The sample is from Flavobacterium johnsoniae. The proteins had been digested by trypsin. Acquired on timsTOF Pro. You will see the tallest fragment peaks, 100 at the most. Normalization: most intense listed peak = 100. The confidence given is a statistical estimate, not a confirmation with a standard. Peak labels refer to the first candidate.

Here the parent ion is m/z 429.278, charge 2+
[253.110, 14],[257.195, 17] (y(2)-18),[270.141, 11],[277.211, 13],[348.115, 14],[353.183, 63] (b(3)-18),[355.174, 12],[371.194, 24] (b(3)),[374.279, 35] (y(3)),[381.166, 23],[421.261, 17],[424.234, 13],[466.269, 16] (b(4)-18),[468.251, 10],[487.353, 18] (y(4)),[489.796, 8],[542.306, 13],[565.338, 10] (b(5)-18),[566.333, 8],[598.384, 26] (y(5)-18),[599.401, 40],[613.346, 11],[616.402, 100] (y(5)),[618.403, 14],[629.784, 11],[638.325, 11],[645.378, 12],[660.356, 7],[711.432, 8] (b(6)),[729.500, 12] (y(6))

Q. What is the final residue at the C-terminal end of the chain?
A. Lysine, K.

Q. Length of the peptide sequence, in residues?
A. It has 7 residues.

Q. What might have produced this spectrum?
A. QLEIVKK [0.95]

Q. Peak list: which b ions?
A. b3 and b6.

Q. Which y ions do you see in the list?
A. y3, y4, y5 and y6.

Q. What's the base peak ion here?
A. The annotation at m/z 616.402 is y(5), which stands for the last 5 residues (EIVKK), charge 1+.

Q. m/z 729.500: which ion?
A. m/z: 729.500 | Ion: y(6) | Description: the last 6 residues (LEIVKK), charge 1+